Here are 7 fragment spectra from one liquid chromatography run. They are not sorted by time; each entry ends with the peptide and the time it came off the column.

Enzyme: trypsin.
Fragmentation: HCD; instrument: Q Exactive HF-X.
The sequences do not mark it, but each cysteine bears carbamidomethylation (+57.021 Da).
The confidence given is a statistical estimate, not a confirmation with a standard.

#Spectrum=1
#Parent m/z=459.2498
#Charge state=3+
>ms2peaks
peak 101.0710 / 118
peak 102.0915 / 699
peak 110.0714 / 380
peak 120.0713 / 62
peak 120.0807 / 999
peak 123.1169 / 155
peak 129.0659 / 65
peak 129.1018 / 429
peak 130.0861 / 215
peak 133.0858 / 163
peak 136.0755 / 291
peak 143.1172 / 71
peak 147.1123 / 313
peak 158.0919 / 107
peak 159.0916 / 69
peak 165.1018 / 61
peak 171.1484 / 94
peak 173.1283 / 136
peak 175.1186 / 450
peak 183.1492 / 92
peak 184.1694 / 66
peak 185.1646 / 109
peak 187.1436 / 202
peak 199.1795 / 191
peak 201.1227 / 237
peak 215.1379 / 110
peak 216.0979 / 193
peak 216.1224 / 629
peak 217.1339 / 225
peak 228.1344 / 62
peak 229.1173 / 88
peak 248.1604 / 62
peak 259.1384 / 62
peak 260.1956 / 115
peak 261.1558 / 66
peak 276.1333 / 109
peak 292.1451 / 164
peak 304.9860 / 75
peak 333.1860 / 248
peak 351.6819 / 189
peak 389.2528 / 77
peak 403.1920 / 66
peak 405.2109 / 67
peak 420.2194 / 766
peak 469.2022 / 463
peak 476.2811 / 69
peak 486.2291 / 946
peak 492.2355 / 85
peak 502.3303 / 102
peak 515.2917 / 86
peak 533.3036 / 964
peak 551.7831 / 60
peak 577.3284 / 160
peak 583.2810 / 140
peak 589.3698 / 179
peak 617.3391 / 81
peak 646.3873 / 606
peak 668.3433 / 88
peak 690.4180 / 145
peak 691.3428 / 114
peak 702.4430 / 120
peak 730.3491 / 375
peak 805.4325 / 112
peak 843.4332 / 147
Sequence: KGDANPFILSGTR (prob. 99%)
What each peak is: 120.08 is immonium F; 158.09 is y(1)-NH3; 173.13 is internal LS-CO; 175.12 is y(1); 201.12 is internal LS; 259.14 is y(2)-NH3; 292.15 is b(6)++; 333.19 is y(3); 403.19 is y(4)-NH3; 420.22 is y(4); 469.20 is b(5)-NH3; 486.23 is b(5); 515.29 is y(5)-H2O; 533.30 is y(5); 583.28 is b(6); 646.39 is y(6); 730.35 is b(7); 843.43 is b(8)
Eluted at 53.3 min

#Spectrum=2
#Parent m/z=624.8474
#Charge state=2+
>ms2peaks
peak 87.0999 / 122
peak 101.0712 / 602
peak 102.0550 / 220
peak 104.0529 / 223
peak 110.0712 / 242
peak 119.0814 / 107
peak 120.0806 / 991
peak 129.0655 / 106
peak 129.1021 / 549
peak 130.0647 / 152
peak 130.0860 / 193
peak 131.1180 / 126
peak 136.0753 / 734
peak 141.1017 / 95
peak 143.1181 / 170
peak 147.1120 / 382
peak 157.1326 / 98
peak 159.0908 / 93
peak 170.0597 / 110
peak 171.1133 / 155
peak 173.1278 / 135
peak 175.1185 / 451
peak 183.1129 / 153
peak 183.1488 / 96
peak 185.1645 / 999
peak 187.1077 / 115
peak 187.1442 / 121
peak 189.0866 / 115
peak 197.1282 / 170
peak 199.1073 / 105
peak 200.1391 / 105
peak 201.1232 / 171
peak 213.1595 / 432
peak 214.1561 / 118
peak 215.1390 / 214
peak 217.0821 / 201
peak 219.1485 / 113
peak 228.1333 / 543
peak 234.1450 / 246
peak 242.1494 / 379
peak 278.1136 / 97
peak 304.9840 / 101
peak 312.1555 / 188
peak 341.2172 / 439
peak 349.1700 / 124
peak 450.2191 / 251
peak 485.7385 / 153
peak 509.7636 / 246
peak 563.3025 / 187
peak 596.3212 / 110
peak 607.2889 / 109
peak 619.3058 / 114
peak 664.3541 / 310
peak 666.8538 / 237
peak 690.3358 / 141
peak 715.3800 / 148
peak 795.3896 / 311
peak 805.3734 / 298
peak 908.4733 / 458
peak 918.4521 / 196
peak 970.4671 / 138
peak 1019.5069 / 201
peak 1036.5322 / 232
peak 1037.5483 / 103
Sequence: VLQLMTLTDSK (prob. 99%)
What each peak is: 101.07 is immonium Q; 104.05 is immonium M; 129.10 is y(1)-H2O; 130.09 is y(1)-NH3; 147.11 is y(1); 185.16 is a(2); 213.16 is b(2); 234.15 is y(2); 341.22 is b(3); 349.17 is y(3); 450.22 is y(4); 509.76 is y(9)-H2O++; 563.30 is y(5); 664.35 is y(6); 795.39 is y(7); 908.47 is y(8); 1019.51 is y(9)-NH3; 1036.53 is y(9)
Eluted at 69.8 min

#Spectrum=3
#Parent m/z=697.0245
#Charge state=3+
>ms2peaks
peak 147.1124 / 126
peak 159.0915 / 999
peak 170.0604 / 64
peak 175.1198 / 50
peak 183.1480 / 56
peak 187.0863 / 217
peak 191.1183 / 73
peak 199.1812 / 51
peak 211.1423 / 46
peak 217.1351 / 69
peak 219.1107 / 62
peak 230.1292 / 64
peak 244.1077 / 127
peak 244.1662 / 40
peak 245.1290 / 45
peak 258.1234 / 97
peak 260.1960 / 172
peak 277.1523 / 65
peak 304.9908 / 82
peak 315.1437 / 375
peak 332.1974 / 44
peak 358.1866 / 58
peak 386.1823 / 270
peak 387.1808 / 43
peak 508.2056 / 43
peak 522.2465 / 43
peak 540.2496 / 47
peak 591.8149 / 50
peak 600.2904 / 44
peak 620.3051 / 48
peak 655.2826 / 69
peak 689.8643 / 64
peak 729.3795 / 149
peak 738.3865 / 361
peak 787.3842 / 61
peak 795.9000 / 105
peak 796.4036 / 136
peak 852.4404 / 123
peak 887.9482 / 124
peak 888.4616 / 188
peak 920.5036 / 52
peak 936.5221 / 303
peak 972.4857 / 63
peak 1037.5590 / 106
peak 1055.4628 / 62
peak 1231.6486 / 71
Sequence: AGWAIDPFGHTPTMAYILK (prob. 99%)
What each peak is: 147.11 is y(1); 159.09 is immonium W; 217.14 is internal PF-CO; 230.13 is internal WA-CO; 244.11 is internal GW; 245.13 is internal PF; 258.12 is internal WA; 260.20 is y(2); 277.15 is internal YI; 315.14 is b(3); 358.19 is a(4); 386.18 is b(4); 689.86 is y(12)++; 729.38 is y(13)-H2O++; 738.39 is y(13)++; 787.38 is y(14)-NH3++; 795.90 is y(14)++; 796.40 is y(14)++ iso1; 852.44 is y(15)++; 936.52 is y(8); 972.49 is y(17)-NH3++; 1037.56 is y(9); 1231.65 is y(11)
Eluted at 90.6 min

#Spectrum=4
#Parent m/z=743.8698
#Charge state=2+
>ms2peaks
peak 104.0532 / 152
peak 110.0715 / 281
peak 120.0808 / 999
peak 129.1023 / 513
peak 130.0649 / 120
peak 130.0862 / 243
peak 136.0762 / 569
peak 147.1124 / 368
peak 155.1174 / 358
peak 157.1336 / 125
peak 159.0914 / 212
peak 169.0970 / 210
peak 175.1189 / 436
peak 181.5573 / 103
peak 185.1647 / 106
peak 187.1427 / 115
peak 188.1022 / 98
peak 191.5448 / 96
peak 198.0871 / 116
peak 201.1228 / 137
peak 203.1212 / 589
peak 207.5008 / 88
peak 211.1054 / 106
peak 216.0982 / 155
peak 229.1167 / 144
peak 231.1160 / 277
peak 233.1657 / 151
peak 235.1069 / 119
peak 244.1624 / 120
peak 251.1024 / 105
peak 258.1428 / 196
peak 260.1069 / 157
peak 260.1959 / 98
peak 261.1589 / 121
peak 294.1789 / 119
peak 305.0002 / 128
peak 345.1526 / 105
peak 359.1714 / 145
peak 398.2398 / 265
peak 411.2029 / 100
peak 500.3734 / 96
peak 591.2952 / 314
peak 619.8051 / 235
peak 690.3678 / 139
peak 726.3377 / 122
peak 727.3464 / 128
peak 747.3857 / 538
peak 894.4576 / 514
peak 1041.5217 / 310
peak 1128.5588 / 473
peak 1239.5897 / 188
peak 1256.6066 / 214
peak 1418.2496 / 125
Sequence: VMQSFFGVSEVEK (prob. 99%)
What each peak is: 104.05 is immonium M; 120.08 is immonium F; 129.10 is y(1)-H2O; 130.09 is y(1)-NH3; 147.11 is y(1); 188.10 is internal QS-CO; 198.09 is internal QS-H2O; 201.12 is internal EV-CO; 203.12 is a(2); 211.11 is internal EV-H2O; 216.10 is internal QS; 229.12 is internal EV; 231.12 is b(2); 235.11 is internal SF; 258.14 is y(2)-H2O; 260.11 is internal MQ; 359.17 is b(3); 591.30 is y(5); 619.81 is y(11)-H2O++; 690.37 is y(6); 747.39 is y(7); 894.46 is y(8); 1041.52 is y(9); 1128.56 is y(10); 1239.59 is y(11)-NH3; 1256.61 is y(11)
Eluted at 69.5 min

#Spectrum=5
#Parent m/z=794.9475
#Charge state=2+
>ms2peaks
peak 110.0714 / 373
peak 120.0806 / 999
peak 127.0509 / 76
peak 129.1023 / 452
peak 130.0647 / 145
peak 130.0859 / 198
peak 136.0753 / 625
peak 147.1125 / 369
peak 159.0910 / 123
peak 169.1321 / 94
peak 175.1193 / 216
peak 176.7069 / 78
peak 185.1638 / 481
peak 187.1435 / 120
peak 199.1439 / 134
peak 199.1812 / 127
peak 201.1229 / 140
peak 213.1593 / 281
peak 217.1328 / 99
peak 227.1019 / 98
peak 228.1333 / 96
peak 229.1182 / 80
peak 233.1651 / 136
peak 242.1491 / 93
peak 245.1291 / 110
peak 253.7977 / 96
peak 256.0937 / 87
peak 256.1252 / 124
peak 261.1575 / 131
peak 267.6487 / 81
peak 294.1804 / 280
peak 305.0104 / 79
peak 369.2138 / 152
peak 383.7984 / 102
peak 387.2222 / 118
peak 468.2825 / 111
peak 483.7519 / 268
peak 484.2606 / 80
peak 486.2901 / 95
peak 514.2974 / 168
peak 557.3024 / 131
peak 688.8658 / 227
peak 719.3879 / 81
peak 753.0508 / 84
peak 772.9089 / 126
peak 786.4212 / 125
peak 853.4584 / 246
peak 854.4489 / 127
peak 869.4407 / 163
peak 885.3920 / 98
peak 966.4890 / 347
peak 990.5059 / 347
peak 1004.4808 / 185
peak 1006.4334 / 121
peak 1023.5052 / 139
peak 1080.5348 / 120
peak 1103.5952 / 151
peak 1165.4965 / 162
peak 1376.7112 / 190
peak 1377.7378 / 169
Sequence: VISSVLHFGNLQFK (prob. 99%)
What each peak is: 110.07 is immonium H; 120.08 is immonium F; 129.10 is y(1)-H2O; 130.09 is y(1)-NH3; 147.11 is y(1); 185.16 is a(2); 201.12 is internal IS; 213.16 is b(2); 228.13 is internal NL; 242.15 is internal LQ; 294.18 is y(2); 369.21 is b(4)-H2O; 387.22 is b(4); 468.28 is b(5)-H2O; 486.29 is b(5); 688.87 is y(12)++; 786.42 is parent-NH3++; 853.46 is y(7); 990.51 is y(8); 1103.60 is y(9)
Eluted at 77.8 min

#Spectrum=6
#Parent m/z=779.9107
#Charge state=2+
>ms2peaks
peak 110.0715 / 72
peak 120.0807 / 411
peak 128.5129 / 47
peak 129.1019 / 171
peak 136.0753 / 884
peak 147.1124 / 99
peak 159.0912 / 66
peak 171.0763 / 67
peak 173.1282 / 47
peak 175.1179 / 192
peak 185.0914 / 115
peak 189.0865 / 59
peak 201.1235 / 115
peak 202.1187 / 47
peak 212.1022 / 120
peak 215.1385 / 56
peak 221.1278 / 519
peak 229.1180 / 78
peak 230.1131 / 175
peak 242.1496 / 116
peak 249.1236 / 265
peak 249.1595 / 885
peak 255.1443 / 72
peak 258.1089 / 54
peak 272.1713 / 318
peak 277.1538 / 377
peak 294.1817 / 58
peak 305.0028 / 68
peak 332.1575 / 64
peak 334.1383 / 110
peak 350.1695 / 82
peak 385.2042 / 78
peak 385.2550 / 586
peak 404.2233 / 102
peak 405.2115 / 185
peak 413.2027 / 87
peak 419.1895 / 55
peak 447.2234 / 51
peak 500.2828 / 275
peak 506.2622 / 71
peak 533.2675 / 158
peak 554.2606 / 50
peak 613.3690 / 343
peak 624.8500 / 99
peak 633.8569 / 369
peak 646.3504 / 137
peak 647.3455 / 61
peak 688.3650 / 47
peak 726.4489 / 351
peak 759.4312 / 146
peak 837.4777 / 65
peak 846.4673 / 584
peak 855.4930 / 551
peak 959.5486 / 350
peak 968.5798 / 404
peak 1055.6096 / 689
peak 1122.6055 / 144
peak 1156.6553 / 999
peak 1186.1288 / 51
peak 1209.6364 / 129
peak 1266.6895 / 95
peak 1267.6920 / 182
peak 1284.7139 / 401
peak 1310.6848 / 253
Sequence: TFTSYLSLLEQTR (prob. 99%)
What each peak is: 120.08 is immonium F; 136.08 is immonium Y; 175.12 is y(1); 221.13 is a(2); 249.12 is b(2); 332.16 is b(3)-H2O; 350.17 is b(3); 404.22 is y(3); 419.19 is b(4)-H2O; 533.27 is y(4); 646.35 is y(5); 647.35 is y(11)-NH3++; 759.43 is y(6); 846.47 is y(7); 959.55 is y(8); 1122.61 is y(9); 1209.64 is y(10); 1310.68 is y(11)
Eluted at 86.3 min

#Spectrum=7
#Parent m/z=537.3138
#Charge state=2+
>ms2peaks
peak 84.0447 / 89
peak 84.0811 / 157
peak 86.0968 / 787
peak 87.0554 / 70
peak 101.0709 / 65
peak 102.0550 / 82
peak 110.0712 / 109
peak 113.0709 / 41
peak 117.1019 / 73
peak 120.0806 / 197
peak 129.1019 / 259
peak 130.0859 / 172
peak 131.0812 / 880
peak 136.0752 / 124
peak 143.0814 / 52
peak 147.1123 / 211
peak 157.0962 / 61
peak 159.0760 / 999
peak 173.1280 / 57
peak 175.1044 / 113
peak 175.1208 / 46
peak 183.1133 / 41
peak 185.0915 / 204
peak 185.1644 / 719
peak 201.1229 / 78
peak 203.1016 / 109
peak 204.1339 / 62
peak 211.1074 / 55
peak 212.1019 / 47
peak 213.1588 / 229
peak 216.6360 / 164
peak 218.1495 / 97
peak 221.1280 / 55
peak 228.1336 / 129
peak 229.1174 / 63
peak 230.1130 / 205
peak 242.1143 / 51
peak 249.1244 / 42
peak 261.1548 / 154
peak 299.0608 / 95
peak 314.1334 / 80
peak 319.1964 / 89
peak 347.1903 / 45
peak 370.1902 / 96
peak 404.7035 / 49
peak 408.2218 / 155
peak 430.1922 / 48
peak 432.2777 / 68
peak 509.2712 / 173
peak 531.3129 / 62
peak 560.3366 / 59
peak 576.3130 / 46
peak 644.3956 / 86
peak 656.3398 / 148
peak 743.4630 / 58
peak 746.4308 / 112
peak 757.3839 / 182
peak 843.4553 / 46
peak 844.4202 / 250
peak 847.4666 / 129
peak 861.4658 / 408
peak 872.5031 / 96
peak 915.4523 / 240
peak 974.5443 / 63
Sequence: VLDSVQLTAK (prob. 99%)
What each peak is: 84.04 is immonium Q-NH3; 84.08 is immonium K-NH3; 86.10 is immonium L/I; 101.07 is immonium Q; 129.10 is y(1)-H2O; 130.09 is y(1)-NH3; 147.11 is y(1); 185.16 is a(2); 201.12 is y(2)-NH3; 213.16 is b(2); 218.15 is y(2); 319.20 is y(3); 430.19 is internal DSVQ; 432.28 is y(4); 560.34 is y(5); 746.43 is y(7); 843.46 is y(8)-H2O; 861.47 is y(8); 974.54 is y(9)
Eluted at 49.0 min